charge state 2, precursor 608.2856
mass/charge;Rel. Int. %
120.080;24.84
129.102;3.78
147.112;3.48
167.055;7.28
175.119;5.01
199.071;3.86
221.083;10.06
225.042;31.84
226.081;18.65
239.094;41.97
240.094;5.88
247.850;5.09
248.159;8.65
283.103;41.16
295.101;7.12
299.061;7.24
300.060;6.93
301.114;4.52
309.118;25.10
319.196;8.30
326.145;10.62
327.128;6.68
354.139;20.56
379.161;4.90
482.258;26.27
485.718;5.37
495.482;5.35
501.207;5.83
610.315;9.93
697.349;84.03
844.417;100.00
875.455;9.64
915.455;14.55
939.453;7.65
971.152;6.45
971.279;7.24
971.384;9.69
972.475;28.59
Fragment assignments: y7 (844.417), y6 (697.349), b3-H2O (283.103), y9 (972.475), y4 (482.258), Imm-F (120.080), b4-H2O (354.139), b2-H2O (226.081), y8 (915.455), y5 (610.315), y2 (248.159), y3 (319.196), b5-H2O (501.207), int. SQY (379.161), b3 (301.114), y1-H2O (129.102), y1 (147.112)
Call: ENGAFSQYATK
How sure: 99%
PTMs: none | Precursor error: -0.1 ppm | Intensity explained: 64% | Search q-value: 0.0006 | Organism: Spironucleus salmonicida | Observed mass: 1214.557 Da

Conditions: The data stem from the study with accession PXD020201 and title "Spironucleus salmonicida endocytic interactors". In terms of species, the sample is from Spironucleus salmonicida. Sample conditions: extract: native anti-HA co-immunoprecipitation eluate. Proteolytic enzyme: trypsin. The measurements were made on Orbitrap Fusion Lumos.